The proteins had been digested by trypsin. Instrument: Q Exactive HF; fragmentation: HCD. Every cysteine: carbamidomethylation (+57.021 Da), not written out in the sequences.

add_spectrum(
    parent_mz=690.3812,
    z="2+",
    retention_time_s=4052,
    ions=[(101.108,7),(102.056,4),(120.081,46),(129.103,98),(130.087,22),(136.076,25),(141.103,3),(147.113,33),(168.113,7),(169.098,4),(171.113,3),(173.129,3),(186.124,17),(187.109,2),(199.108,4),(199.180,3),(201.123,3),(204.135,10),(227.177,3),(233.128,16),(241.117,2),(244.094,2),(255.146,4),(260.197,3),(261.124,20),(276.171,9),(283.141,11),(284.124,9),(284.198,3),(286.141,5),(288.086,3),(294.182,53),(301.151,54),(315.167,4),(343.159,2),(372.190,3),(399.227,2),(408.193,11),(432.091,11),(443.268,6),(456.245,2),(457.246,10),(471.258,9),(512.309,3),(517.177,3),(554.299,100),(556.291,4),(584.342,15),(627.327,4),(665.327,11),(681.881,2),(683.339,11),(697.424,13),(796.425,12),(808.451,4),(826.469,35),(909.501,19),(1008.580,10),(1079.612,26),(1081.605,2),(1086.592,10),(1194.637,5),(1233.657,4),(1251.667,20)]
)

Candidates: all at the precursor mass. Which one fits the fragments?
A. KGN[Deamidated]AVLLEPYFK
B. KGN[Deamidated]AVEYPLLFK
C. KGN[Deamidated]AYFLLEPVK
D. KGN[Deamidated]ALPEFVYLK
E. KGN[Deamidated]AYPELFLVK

A, sequence KGN[Deamidated]AVLLEPYFK. For the b and y ions, the match counts are 20 for A, 13 for B, 9 for C, 10 for D and 9 for E.

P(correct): 99%
Peak identities: 147.113 y1 +K, 294.182 y2 +F, 457.246 y3 +Y, 554.299 y4 +P, 683.339 y5 +E, 796.425 y6 +L, 909.501 y7 +L, 1008.580 y8 +V, 1079.612 y9 +A, 1194.637 y10 +N[Deamidated], 1251.667 y11 +G, 186.124 b2 +KG, 301.151 b3 +N[Deamidated], 372.190 b4 +A, 471.258 b5 +V, 584.342 b6 +L, 697.424 b7 +L, 826.469 b8 +E, 1086.592 b10 +PY, 1233.657 b11 +F, 129.103 y1-H2O, 130.087 y1-NH3, 276.171 y2-H2O, 665.327 y5-H2O, 168.113 b2-H2O, 169.098 b2-NH3, 283.141 b3-H2O, 284.124 b3-NH3, 808.451 b8-H2O, 101.108 a1, 171.113 int. AV, 199.180 int. LL-CO, 227.177 int. LL, 233.128 int. PY-CO, 244.094 int. GN[Deamidated]A, 261.124 int. PY, 284.198 int. AVL, 286.141 int. N[Deamidated]AV, 343.159 int. GN[Deamidated]AV, 399.227 int. N[Deamidated]AVL, 408.193 int. PYF, 102.056 E immonium, 120.081 F immonium, 136.076 Y immonium